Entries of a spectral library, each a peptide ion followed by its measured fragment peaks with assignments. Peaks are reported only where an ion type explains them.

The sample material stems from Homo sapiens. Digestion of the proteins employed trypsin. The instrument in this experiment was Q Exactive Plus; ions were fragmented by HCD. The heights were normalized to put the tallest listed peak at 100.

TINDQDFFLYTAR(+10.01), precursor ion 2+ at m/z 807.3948
185.128 10 y_1+
187.144 100 a_2+
215.139 23 b_2+
230.077 7 ND internal
244.093 5 DQ internal
256.164 4 y_2+
357.212 10 y_3+
358.135 4 NDQ internal
473.161 4 NDQD internal
520.276 15 y_4+
633.361 14 y_5+
780.430 17 y_6+
927.502 23 y_7+
1042.525 28 y_8+
1170.583 12 y_9+
1285.616 12 y_10+
1382.639 7 y_11-NH3+
1399.654 35 y_11+
Est. probability: 0.99

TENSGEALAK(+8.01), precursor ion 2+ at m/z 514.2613
137.117 7 y_1-H2O+
155.127 12 y_1+
202.082 5 NS internal
203.103 100 a_2+
213.088 5 b_2-H2O+
226.165 17 y_2+
231.098 41 b_2+
258.110 8 GEA internal
339.250 10 y_3+
345.139 7 b_3+
390.707 4 y_8-NH3++
410.287 14 y_4+
596.345 15 y_6+
683.383 25 y_7+
780.402 14 y_8-NH3+
797.427 59 y_8+
Est. probability: 0.99

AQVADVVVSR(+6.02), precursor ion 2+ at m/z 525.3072
172.109 5 a_2+
181.139 9 y_1+
183.077 37 b_2-NH3+
187.071 4 AD internal
200.103 100 b_2+
268.172 6 y_2+
282.145 3 b_3-NH3+
286.140 8 VAD internal
299.172 16 b_3+
367.240 7 y_3+
385.209 6 VADV internal
466.309 15 y_4+
480.785 7 y_9-H2O++
565.378 31 y_5+
680.404 31 y_6+
751.441 75 y_7+
850.509 81 y_8+
961.540 8 y_9-NH3+
Est. probability: 0.99

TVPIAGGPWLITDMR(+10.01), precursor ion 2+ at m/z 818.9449
159.092 6 Imm-W
173.129 43 a_2+
183.150 100 PI-CO internal
185.126 10 y_1+
197.129 4 VP internal
201.123 17 b_2+
211.144 42 PI internal
282.182 19 PIA internal
298.179 5 b_3+
316.168 46 y_2+
339.203 7 PIAG internal
532.245 9 y_4+
645.328 15 y_5+
718.883 16 y_13++
758.412 8 y_6+
944.498 5 y_7+
1041.549 25 y_8+
1098.570 18 y_9+
1155.588 49 y_10+
1226.624 84 y_11+
1339.717 14 y_12+
1436.761 19 y_13+
Est. probability: 0.99